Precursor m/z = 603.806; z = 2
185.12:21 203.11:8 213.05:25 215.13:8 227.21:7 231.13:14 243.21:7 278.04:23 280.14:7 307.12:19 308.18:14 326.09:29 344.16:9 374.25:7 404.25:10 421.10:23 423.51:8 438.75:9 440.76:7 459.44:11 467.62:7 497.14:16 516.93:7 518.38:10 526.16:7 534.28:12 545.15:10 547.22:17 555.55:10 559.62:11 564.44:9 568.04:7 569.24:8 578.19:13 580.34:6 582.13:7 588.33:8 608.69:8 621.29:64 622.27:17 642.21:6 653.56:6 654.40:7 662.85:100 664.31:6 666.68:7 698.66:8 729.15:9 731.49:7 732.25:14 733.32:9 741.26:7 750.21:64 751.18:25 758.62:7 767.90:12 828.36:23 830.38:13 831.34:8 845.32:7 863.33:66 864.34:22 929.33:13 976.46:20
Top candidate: ETILESLNC(cam)K
Reliability: 0.99
Modifications: carbamidomethylation on C9 | Elemental formula: C50H87N13O19S | Monoisotopic mass: 1205.5962 Da | Explained intensity: 45% | Backbone bonds with an ion: 7 of 9 | Protein's organism: Filifactor alocis | Order not fixed by the main ion series: E1-T2, C9-K10
Peaks accounted for:
* 203.11 = a2
* 213.05 = b2-H2O
* 231.13 = b2
* 307.12 = y2
* 326.09 = b3-H2O
* 344.16 = b3
* 421.10 = y3
* 534.28 = y4
* 569.24 = b5-NH3
* 621.29 = y5
* 622.27 = y5 13C
* 732.25 = y6-H2O
* 750.21 = y6
* 751.18 = y6 13C
* 845.32 = y7-H2O
* 863.33 = y7
* 864.34 = y7 13C
* 976.46 = y8

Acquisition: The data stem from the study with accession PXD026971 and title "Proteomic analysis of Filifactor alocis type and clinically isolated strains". The sample originates from Filifactor alocis. Experimental condition: material: cells; medium: fastidious anaerobe agar; time: 3 days; extract: tryptic digest (PreOmics iST). Digestion was done with trypsin. Acquisition details: instrument Orbitrap Fusion, fragmentation HCD. Fragment m/z values are accurate only to about 0.5.